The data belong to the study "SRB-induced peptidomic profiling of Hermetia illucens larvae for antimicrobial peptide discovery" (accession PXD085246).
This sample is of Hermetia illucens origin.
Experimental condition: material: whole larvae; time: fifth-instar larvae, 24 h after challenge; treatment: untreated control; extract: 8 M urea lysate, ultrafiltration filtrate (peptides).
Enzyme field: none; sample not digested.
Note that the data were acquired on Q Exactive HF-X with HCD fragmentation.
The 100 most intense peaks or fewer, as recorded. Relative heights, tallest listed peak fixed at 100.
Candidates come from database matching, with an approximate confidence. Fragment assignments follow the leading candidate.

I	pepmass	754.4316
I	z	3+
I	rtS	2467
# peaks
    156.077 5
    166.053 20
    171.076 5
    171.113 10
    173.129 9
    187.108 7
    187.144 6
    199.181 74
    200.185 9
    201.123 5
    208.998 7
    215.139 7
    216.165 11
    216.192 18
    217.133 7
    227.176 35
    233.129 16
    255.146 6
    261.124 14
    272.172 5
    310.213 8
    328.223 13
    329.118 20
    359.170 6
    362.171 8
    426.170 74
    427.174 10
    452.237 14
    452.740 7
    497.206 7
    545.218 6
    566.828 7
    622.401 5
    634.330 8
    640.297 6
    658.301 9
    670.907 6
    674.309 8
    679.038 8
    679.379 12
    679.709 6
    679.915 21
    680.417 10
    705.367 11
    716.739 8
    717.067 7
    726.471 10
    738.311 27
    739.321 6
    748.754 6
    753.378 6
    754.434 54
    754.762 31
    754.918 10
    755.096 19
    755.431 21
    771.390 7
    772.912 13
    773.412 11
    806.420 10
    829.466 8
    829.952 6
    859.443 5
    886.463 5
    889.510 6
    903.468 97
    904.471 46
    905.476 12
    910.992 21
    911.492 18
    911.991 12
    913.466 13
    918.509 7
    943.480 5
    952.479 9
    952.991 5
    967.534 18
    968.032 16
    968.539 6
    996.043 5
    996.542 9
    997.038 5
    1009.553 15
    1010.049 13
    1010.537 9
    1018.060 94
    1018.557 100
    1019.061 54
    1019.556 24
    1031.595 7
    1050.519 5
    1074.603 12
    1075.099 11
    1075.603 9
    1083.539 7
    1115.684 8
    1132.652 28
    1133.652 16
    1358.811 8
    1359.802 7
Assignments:
- 272.172: y2
- 634.330: y5
- 705.367: y6
- 806.420: y7
- 903.468: y8
- 452.237: y8^2
- 829.466: y14^2
- 910.992: y15^2
- 967.534: y16^2
- 1018.060: y17^2
- 679.038: y17^3
- 1074.603: y18^2
- 716.739: y18^3
- 227.176: b2
- 328.223: b3
- 1115.684: b9
- 622.401: b10^2
- 1358.811: b11
- 679.915: b11^2
- 255.146: y2-NH3
- 1009.553: y17-NH3^2
- 310.213: b3-H2O
- 670.907: b11-H2O^2
- 199.181: a2
- 748.754: precursor-NH3^3
- 754.434: precursor^3
- 187.144: int IT-CO
- 215.139: int IT
- 200.185: a2 M+1
- 452.740: y8^2 M+1
- 680.417: b11^2 M+1
- 717.067: y18^3 M+1
- 754.762: precursor^3 M+1
- 755.096: precursor^3 M+2
- 755.431: precursor^3 M+3
- 904.471: y8 M+1
- 905.476: y8 M+2
- 911.492: y15^2 M+1
- 911.991: y15^2 M+2
- 968.032: y16^2 M+1
- 968.539: y16^2 M+2
- 1010.049: y17-NH3^2 M+1
- 1018.557: y17^2 M+1
- 1019.061: y17^2 M+2
- 1019.556: y17^2 M+3
- 1075.099: y18^2 M+1
- 1075.603: y18^2 M+2
- 1359.802: b11 M+1
Call: IITLYNRIKKDPTANFTPR
Conf.: almost certain, 99%
Formula: C103H169N29O28 | Theoretical neutral mass: 2260.2692 Da | Precursor error: +1.7 ppm | Cleavages seen: 12 of 18 | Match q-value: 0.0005 | Protein match: Alpha-1,4 glucan phosphorylase (HERILL_LOCUS2642, A0A7R8YRF0) | Organism: Hermetia illucens | Residues whose order the peaks leave open: N6-K9, N15-T17, P18-R19